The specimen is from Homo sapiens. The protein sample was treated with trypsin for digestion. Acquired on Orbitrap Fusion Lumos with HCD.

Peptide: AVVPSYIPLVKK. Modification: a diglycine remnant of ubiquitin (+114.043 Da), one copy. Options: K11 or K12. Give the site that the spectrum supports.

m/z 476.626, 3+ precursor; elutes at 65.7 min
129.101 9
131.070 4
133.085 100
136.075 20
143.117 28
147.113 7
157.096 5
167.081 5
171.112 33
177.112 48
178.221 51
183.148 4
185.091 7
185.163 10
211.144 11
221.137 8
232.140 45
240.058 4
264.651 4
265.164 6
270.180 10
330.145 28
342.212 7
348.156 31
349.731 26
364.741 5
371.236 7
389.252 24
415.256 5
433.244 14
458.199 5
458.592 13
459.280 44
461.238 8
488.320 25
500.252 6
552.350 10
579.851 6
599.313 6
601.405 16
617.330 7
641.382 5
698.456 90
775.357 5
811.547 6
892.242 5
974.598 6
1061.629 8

The site of modification is K11; the peptide is AVVPSYIPLVK[GG]K. The ions y1 at 147.113 and b11++ at 641.382 fit K11 and not K12.

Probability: 0.99
Fragment annotation: 147.113 y1, 389.252 y2, 488.320 y3, 601.405 y4, 698.456 y5, 349.731 y5++, 811.547 y6, 974.598 y7, 1061.629 y8, 579.851 y9++, 171.112 b2, 270.180 b3, 617.330 b6, 641.382 b11++, 129.101 y1-H2O, 599.313 b6-H2O, 143.117 a2, 330.145 internal PSY-H2O, 348.156 internal PSY, 461.238 internal PSYI, 552.350 internal PLVK[GG], 136.075 Imm-Y